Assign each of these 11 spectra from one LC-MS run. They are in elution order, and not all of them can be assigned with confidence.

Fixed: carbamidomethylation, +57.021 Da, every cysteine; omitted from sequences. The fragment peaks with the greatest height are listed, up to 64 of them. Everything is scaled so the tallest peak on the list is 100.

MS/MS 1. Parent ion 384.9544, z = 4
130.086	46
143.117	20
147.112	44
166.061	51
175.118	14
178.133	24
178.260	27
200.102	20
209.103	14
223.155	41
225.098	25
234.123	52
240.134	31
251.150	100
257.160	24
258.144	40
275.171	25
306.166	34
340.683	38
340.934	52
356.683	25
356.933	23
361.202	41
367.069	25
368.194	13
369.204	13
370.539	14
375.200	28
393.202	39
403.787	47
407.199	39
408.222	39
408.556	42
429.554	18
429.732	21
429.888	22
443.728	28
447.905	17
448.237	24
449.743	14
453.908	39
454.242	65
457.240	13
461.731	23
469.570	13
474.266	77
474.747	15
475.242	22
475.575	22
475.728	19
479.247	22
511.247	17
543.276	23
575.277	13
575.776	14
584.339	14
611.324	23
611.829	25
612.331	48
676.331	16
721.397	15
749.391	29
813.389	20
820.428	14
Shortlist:
- LHSM(ox)KE(me)GIHAQQK 45%
- LHSM(ox)K(me)EGIHAQQK 40%
- other 15%
Source protein: Alpha-S1-casein (CSN1S1, P02662) | Taxon: Bos taurus
Peak identities for the leading candidate: 251.15 b2; 474.27 y4; 130.09 y1-NH3; 147.11 y1; 223.16 a2; 258.14 y2-NH3; 407.20 b7 2+; 306.17 y5 2+; 749.39 b7-CH4SO; 356.68 y12 4+; 275.17 y2; 257.16 y2-H2O; 611.32 y5; 356.93 y12 4+ isotope; 429.89 y11 3+ isotope; 475.58 y12 3+ isotope; 475.24 y12 3+; 813.39 b7; 429.55 y11 3+; 457.24 y4-NH3

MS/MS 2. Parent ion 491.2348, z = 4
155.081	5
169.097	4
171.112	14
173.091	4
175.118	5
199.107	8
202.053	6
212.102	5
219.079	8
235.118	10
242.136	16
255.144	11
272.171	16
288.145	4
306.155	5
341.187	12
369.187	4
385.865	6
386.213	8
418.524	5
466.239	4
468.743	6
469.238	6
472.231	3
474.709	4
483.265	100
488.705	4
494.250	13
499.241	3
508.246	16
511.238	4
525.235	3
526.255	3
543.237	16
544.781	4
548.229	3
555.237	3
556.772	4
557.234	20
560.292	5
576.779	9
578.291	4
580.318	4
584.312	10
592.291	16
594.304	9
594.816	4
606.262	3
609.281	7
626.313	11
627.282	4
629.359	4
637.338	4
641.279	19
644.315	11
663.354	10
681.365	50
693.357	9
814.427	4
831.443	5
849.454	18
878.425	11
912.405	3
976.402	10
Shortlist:
- TAM(ox)RVS(ph)PHHPAPTPNPR 95%
Calculated mass: 1960.9091 Da | Share of listed intensity explained: 73% | Source protein: Runt-related transcription factor 1 (RUNX1, Q01196) | Taxon: Homo sapiens
Peak identities: 483.27 y4; 681.37 y6; 557.23 b9 2+; 641.28 b11 2+; 849.45 y8; 508.25 b9-H3PO4 2+; 272.17 y2; 242.14 y4 2+; 592.29 b11-H3PO4 2+; 171.11 int PT-CO; 341.19 y6 2+; 644.32 b6-H3PO4; 255.14 y2-NH3; 878.43 b8-H3PO4; 663.35 y6-H2O; 976.40 b8; 235.12 int PH; 584.31 y5; 199.11 int PT; 386.21 y3; 219.08 int AM(ox); 212.10 int PN; 175.12 y1; 306.16 int HPA; 155.08 b2-H2O; 831.44 y8-H2O; 466.24 y4-NH3; 173.09 b2; 488.71 b8 2+; 556.77 b10-H3PO4 2+; 369.19 y3-NH3; 578.29 int PAPTPN; 169.10 int PA; 912.41 b8-CH4SO; 548.23 b9-H2O 2+

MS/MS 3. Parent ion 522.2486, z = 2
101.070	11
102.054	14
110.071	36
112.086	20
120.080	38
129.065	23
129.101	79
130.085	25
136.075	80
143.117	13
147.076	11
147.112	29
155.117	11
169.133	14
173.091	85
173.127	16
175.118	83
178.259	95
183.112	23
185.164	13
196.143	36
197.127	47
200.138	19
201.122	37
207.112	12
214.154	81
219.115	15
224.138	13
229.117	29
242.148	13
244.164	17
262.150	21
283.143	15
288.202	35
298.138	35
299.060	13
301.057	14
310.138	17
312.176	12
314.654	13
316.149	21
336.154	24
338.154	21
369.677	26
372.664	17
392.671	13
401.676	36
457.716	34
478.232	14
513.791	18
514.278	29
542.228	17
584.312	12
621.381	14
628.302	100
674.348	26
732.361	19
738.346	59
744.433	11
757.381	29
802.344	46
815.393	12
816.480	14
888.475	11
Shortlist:
- QIPYTMM(diox)K 50%
- QIPYTM(diox)MK 10%
- other 40%
Peak identities for the leading candidate: 214.15 a2; 136.08 imm Y; 129.10 y1-H2O; 802.34 y6; 401.68 y6 2+; 147.11 y1; 130.09 y1-NH3; 310.14 y2; 542.23 y4; 224.14 b2-H2O; 392.67 y6-H2O 2+; 242.15 b2; 101.07 a1

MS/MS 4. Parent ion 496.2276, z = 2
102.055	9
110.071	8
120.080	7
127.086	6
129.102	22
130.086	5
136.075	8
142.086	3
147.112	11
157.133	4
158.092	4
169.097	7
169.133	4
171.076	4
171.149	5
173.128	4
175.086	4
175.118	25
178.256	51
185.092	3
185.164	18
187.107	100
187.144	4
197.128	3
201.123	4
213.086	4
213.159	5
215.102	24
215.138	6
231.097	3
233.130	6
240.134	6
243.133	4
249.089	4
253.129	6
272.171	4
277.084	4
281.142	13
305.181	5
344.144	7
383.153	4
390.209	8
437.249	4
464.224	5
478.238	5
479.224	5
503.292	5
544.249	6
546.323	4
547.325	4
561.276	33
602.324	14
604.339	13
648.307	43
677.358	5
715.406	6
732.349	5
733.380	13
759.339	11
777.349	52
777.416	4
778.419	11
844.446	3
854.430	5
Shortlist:
- DVESPSW(ox)R 75%
- other 25%
Peak identities: 187.11 a2; 777.35 y6; 648.31 y5; 561.28 y4; 175.12 y1; 215.10 b2; 281.14 y4 2+; 759.34 y6-H2O; 102.06 imm E; 344.14 b3; 544.25 y4-NH3; 464.22 y3; 158.09 y1-NH3; 185.09 int SP

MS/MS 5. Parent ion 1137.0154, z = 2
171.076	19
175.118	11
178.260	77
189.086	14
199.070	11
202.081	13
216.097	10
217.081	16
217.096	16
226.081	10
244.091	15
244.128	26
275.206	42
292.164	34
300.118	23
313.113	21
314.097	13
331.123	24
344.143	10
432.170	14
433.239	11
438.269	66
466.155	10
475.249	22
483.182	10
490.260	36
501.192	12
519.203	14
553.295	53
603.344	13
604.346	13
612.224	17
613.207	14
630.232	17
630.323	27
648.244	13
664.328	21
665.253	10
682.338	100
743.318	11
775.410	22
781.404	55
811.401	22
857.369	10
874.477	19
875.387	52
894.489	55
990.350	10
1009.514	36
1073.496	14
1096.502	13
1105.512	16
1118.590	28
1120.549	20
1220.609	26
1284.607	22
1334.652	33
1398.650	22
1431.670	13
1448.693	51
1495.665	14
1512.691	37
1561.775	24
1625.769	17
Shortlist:
- TSQ(deam)NSELNNM(ox)QDLVEDYKK 80%
- TSQN(deam)SELNNM(ox)QDLVEDYKK 15%
Source protein: Keratin, type II cytoskeletal 2 epidermal (KRT2, P35908) | Taxon: Homo sapiens
Peak identities for the leading candidate: 682.34 y5; 438.27 y3; 894.49 y7; 781.40 y6; 553.30 y4; 1448.69 y12-CH4SO; 275.21 y2; 1512.69 y12; 1009.51 y8; 292.16 int YK; 1334.65 y11-CH4SO; 1220.61 y10-CH4SO; 1561.78 y13-CH4SO; 331.12 int SQ(deam)N; 300.12 b3-H2O; 1398.65 y11; 1284.61 y10; 664.33 y5-H2O; 313.11 int SQ(deam)N-H2O; 1120.55 y9-NH3; 171.08 b2-H2O; 1625.77 y13; 630.23 b6-H2O; 217.08 int SQ(deam); 244.09 int Q(deam)N; 519.20 b5; 189.09 b2; 1495.67 y12-NH3; 432.17 b4; 648.24 b6; 202.08 int NS; 501.19 b5-H2O; 743.32 b7-H2O; 199.07 int SQ(deam)-H2O; 344.14 int VED; 216.10 int Q(deam)N-CO

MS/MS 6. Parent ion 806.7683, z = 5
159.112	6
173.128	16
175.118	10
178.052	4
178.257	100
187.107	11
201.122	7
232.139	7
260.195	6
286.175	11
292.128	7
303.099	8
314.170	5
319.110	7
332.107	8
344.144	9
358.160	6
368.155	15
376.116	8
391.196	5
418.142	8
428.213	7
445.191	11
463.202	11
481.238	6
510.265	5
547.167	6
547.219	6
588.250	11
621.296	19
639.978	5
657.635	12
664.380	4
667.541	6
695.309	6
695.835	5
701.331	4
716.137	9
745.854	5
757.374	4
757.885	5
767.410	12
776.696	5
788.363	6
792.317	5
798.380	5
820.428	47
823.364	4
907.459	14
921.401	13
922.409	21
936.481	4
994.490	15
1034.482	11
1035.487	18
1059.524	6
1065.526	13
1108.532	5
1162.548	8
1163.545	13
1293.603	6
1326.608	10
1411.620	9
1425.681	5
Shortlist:
- QVIN(deam)EGEEPENFFWVGIGAQKPYDDDAEYM(ox)KHTR 15%
- MAGFEPSGVICEVM(ox)NDDGTMSRRTELEAFAAEHNIK at M+1 10%
- QVINEGEEPEN(deam)FFWVGIGAQKPYDDDAEYM(ox)KHTR 10%
- other 65%
Peak identities for the leading candidate: 1034.48 y8-NH3; 175.12 y1

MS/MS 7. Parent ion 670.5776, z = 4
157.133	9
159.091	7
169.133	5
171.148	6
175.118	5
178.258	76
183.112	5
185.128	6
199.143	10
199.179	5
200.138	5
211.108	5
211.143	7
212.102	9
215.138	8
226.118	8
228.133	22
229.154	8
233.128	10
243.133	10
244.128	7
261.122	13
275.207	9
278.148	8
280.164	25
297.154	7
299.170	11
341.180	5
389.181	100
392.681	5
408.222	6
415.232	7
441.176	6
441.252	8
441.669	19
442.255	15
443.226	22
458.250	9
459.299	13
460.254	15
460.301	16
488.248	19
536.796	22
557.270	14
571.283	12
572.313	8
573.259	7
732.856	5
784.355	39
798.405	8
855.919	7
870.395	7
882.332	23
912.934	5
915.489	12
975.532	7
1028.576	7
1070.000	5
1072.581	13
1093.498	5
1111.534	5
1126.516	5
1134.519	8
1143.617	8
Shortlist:
- VQALEEANNDLENKIQDW(ox)YDKK 35%
- other 65%
Peak identities: 228.13 b2; 299.17 b3; 275.21 y2; 798.41 y12 2+; 1134.52 y18 2+; 159.09 imm W; 870.40 y6; 855.92 y13 2+; 912.93 y14 2+; 1111.53 y8; 200.14 a2; 1070.00 y17 2+; 211.11 b2-NH3; 732.86 y11-H2O 2+

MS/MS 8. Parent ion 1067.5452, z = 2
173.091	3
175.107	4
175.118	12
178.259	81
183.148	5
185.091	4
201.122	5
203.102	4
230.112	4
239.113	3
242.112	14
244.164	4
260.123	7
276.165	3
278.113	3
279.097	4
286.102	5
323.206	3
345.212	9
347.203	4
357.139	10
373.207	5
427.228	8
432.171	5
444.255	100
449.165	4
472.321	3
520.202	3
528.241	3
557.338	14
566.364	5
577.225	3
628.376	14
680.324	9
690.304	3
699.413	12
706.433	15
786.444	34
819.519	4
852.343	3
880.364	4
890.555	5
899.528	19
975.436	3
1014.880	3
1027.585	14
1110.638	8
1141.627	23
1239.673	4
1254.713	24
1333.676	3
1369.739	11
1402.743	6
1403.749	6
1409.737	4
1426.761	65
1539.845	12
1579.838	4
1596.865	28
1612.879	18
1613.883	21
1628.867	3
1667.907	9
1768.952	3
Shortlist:
- YN(deam)STAGIGDLNQLSAAIPATR 98%
Calculated mass: 2133.0702 Da | Share of listed intensity explained: 64% | Source protein: Copine-8 (CPNE8, Q86YQ8) | Taxon: Homo sapiens
Peak identities: 444.26 y4; 1426.76 y14; 786.44 y8; 1596.87 y16; 1254.71 y12; 1141.63 y11; 899.53 y9; 1027.59 y10; 242.11 int STA-H2O; 628.38 y6; 557.34 y5; 699.41 y7; 1539.85 y15; 175.12 y1; 1369.74 y13; 1667.91 y17; 427.23 y4-NH3; 260.12 int STA; 201.12 int LS; 279.10 b2; 880.36 b9; 449.17 b4-H2O; 347.20 y3; 230.11 int TAG; 1579.84 y16-NH3; 1409.74 y14-NH3; 577.23 b6-H2O; 1768.95 y18; 173.09 int TA; 276.17 y2; 975.44 b10-H2O; 520.20 b5-H2O; 690.30 b7-H2O

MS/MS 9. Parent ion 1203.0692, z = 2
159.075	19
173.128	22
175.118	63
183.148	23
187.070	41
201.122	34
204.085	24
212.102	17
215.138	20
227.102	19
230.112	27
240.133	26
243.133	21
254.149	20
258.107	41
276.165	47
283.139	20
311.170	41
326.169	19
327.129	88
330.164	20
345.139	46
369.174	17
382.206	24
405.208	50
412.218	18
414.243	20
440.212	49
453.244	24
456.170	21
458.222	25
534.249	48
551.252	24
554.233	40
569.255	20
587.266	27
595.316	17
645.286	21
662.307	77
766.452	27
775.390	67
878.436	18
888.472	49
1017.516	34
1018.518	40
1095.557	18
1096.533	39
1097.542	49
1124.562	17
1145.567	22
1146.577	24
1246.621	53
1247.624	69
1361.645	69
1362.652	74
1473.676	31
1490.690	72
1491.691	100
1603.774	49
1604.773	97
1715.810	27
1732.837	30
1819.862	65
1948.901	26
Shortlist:
- DAASLESQLQ(deam)DTQELLQEETR 95%
Calculated mass: 2404.1242 Da | Share of listed intensity explained: 65% | Source protein: Myosin-10 (MYH10, P35580) | Taxon: Homo sapiens
Peak identities: 1491.69 y12 isotope; 327.13 b4-H2O; 662.31 y5; 1362.65 y11 isotope; 1490.69 y12; 1247.62 y10 isotope; 1361.65 y11; 775.39 y6; 175.12 y1; 1246.62 y10; 405.21 y3; 1603.77 y13; 440.21 b5-H2O; 888.47 y7; 534.25 y4; 276.17 y2; 345.14 b4; 187.07 b2; 258.11 b3; 1018.52 y8 isotope; 201.12 int SL; 1017.52 y8; 1473.68 y12-NH3; 230.11 a3; 587.27 b6; 458.22 b5; 1146.58 y9 isotope; 1145.57 y9; 173.13 int SL-CO; 645.29 y5-NH3; 243.13 int LE; 569.26 b6-H2O; 215.14 int LE-CO; 330.16 int SLE; 159.08 a2

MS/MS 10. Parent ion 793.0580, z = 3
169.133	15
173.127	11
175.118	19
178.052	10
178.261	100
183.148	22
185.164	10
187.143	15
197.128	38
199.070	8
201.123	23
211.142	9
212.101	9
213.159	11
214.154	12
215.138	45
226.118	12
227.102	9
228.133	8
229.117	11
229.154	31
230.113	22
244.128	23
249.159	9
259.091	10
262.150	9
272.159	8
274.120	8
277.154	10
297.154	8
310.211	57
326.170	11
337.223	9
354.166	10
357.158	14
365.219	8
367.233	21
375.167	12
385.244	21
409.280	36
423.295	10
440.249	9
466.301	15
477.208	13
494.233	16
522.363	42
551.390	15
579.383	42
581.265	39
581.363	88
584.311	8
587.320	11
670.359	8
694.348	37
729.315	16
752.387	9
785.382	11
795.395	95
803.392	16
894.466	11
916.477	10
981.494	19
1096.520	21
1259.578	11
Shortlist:
- LTCLVTDLTTYDSVTISW(diox)TR 90%
Calculated mass: 2376.1519 Da | Share of listed intensity explained: 35%
Peak identities: 795.40 y6; 215.14 b2; 581.27 y4; 197.13 b2-H2O; 694.35 y5; 1096.52 y9; 175.12 y1; 981.49 y8; 803.39 b7; 494.23 y3; 187.14 a2; 357.16 b3-H2O; 477.21 y3-NH3; 375.17 b3; 1259.58 y10; 587.32 b5; 785.38 b7-H2O; 894.47 y7; 916.48 b8; 670.36 b6-H2O

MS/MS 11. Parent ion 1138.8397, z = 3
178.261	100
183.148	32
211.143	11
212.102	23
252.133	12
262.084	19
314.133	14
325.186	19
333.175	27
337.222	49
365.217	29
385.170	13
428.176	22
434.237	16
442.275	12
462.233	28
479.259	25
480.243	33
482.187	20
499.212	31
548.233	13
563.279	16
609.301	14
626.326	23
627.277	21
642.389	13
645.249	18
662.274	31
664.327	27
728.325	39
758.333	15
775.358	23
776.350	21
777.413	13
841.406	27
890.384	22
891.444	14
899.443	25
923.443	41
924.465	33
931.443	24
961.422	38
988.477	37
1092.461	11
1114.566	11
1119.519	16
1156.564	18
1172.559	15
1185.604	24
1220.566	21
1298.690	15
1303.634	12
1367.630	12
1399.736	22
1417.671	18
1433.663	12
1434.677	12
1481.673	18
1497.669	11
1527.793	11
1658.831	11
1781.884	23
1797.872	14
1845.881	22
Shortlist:
- NPTDEYLEGMMSEAPGPINFTMFLTM(ox)FGEK at M+1 90%
Calculated mass: 3412.5012 Da | Share of listed intensity explained: 47% | Source protein: Myosin regulatory light polypeptide 9 (MYL9, P24844) | Taxon: Homo sapiens
Peak identities: 923.44 y16 2+; 728.33 y6; 988.48 y8; 480.24 y4; 365.22 int PGPI; 462.23 y4-H2O; 841.41 y7; 664.33 y6-CH4SO; 333.18 y3; 479.26 int PGPIN; 1781.88 y16-CH4SO; 212.10 b2; 626.33 int PGPINF; 1845.88 y16; 428.18 b4; 627.28 y5; 1220.57 y10; 325.19 int PIN; 1481.67 y12; 1417.67 y12-CH4SO; 1156.56 y10-CH4SO; 563.28 y5-CH4SO; 1119.52 y9; 314.13 int PTD; 891.44 y16-CH4SO 2+; 777.41 y7-CH4SO; 385.17 int SEAP; 252.13 int PGP; 1303.63 y11-CH4SO; 1367.63 y11

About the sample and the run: Biological source: Homo sapiens. 293T-RUNX1-Clu-Myc cells pretreated with MG132 (5 µM, 1 h), then Lac for 6 h; anti-RUNX1 or IgG immunoprecipitation, SDS-PAGE with silver staining, gel strips cut into 2 mm slices, in-gel digestion; Orbitrap Fusion Lumos LC-MS/MS. The sample: strain: HEK293T expressing RUNX1-Clu-Myc; genotype: overexpression of RUNX1-Clu-Myc; treatment: MG132 then Lanatoside C; dose: MG132 5 µM; time: MG132 1 h, then Lanatoside C 6 h. Protease: trypsin. Measured on Orbitrap Fusion Lumos (HCD).